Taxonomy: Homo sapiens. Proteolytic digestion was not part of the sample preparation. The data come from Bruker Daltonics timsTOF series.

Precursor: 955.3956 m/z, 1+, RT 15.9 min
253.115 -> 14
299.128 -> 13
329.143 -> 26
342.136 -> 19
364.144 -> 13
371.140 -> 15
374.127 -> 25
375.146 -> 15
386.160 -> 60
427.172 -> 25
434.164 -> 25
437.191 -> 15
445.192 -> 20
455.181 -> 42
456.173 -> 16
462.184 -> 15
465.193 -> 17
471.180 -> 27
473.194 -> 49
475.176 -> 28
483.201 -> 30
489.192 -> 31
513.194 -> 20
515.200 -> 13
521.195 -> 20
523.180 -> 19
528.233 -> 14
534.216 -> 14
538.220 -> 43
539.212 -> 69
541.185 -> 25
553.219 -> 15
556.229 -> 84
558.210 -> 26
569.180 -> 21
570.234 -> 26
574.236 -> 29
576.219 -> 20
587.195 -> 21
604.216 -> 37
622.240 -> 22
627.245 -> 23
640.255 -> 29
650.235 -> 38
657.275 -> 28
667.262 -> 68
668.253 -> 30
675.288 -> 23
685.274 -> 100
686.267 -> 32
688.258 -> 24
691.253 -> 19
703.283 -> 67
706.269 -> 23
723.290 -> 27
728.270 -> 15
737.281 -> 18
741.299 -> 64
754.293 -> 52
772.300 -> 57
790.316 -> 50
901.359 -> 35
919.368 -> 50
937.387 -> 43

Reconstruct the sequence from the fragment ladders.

The neutral mass calculated from the precursor m/z 955.3956 and charge 1+ is 954.388 Da.

We read the y series from the C-terminus, starting from water plus a proton (19.018):
y2 253.115: +234.097 = possibly A + Y, or F + S, or H + P (order not shown)
y4 483.201: +230.086 = possibly E + T (order not shown)
y5 570.234: +87.033 = S
y6 627.245: +57.011 = G
y7 741.299: +114.054 = N
From: last y ion; to: whole peptide (MH+); difference: 214.10 = possibly D + V (order not shown)

b-ion series, N-terminus onward, starting at 1.007 (a proton):
b ion 329.143: +328.136 = a gap, left open
b ion 386.160: +57.017 = G
b ion 473.194: +87.034 = S
b ion 574.236: +101.042 = T
b ion 703.283: +129.047 = E
b ion 790.316: +87.033 = S
The whole peptide (MH+ - H2O) lies 147.07 above the last b ion, matching F

These steps get as far as <gap 214.10>NGSTESF, leaving the gaps open.

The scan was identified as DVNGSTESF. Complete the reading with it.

214.10: DV, 214.095 by calculation
The peptide's calculated mass is 954.393 Da.

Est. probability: 99%
Fragment ions:
- 253.115: y2
- 329.143: b3
- 364.144: y3-18
- 375.146: int GSTE
- 386.160: b4
- 445.192: a5
- 455.181: b5-18
- 456.173: b5-17
- 465.193: y4-18
- 473.194: b5
- 483.201: y4
- 556.229: b6-18
- 570.234: y5
- 574.236: b6
- 627.245: y6
- 675.288: a7
- 685.274: b7-18
- 686.267: b7-17
- 703.283: b7
- 723.290: y7-18
- 741.299: y7
- 772.300: b8-18
- 790.316: b8
- 937.387: prec-18